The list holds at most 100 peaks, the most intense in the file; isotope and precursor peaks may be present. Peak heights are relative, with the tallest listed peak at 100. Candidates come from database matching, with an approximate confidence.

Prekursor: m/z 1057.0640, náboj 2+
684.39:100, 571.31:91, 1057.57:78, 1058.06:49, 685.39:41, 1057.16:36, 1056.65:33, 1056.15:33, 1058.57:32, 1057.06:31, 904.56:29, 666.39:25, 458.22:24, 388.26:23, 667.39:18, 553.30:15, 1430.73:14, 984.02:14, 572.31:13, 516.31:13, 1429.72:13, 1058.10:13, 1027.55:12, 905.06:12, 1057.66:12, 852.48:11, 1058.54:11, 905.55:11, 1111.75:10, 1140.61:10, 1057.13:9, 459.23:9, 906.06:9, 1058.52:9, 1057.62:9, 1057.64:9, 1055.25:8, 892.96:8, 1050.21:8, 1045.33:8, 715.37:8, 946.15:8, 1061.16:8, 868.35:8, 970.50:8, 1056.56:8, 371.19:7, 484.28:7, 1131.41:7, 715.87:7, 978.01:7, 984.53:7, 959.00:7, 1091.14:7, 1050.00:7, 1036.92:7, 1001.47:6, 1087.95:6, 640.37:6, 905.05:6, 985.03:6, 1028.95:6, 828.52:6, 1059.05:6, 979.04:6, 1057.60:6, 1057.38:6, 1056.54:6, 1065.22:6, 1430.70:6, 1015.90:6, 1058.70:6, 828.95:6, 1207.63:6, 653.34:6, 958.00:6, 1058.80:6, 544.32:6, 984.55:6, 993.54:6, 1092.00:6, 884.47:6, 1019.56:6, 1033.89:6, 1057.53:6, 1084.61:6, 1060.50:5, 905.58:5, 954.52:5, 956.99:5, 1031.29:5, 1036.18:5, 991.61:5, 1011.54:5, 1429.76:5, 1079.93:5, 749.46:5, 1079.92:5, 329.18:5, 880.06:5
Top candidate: TVQELLPASFGPEDLQKIQ
Conf.: very high, 99%
PTMs: none; Monoisotopic mass: 2112.1103 Da; Cleavages seen: 10 of 18; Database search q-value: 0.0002; Protein's organism: Mus musculus; Measured neutral mass: 2112.113 Da; Order not shown by the fragments: T1-V2, P7-A8, S9-F10, G11-L15, K17-I18
Peak identities: b3 329.18; internal QEL 371.19; y3 388.26; b4 458.22; b4 13C 459.23; internal QELL 484.28; y4 516.31; b5-H2O 553.30; b5 571.31; b5 13C 572.31; b6-H2O 666.39; b6-H2O 13C 667.39; b6 684.39; b6 13C 685.39; y13^2+ 715.37; y13^2+ 13C 715.87; b8 852.48; y16-NH3^2+ 884.47; y16^2+ 892.96; y17^2+ 956.99; b18^2+ 984.02; b18^2+ 13C 984.53; b18^2+ 13C2 985.03; y9 1027.55; prec^2+ 1057.06; y13 1429.72

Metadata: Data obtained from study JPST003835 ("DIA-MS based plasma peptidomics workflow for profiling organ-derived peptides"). Sample origin: Mus musculus. The sample: material: kidney; extract: endogenous peptide extract. The experiment did not involve protease digestion of the sample. The mass spectrometer used for acquisition was timsTOF HT.